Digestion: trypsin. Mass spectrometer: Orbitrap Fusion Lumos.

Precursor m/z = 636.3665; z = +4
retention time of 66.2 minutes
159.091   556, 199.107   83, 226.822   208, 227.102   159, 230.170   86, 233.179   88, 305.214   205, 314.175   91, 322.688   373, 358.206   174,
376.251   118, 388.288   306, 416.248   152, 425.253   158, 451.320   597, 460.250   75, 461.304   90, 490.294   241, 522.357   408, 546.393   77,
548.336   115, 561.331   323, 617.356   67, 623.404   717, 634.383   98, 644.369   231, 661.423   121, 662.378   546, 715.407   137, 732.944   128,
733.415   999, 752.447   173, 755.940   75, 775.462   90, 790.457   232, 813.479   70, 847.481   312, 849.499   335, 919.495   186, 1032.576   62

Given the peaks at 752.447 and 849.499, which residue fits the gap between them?
Gap of 97.052 observed, consistent with residue mass 97.053 for proline (P).

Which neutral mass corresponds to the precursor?
2541.437 Da, i.e. (m/z − 1.00728) × 4.

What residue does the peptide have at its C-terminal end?
K (lysine).

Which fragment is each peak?
- 451.320: y1 +K(+304.21)
- 522.357: y2 +A
- 623.404: y3 +T
- 752.447: y4 +E
- 849.499: y5 +P
- 425.253: y5²⁺
- 755.940: y8²⁺ +K(+304.21)DN
- 376.251: b1 +(+304.21)-A
- 490.294: b2 +N
- 561.331: b3 +A
- 662.378: b4 +T
- 733.415: b5 +A
- 919.495: b6 +W
- 1032.576: b7 +L
- 732.944: b8²⁺ +K(+304.21)
- 790.457: b9²⁺ +D
- 847.481: b10²⁺ +N
- 416.248: y5-H2O²⁺
- 644.369: b4-H2O
- 715.407: b5-H2O
- 634.383: a4
- 199.107: int. PE-CO
- 227.102: int. PE
- 546.393: int. LK(+304.21)
- 548.336: int. K(+304.21)D
- 661.423: int. LK(+304.21)D
- 775.462: int. LK(+304.21)DN
- 159.091: immonium W
- 305.214: tag ion

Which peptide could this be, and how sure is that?
(+304.21)-ANATAWLK(+304.21)DNPETAK(+304.21), probability 0.99

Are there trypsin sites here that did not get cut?
Missed cleavages: 1; C-terminal to K8.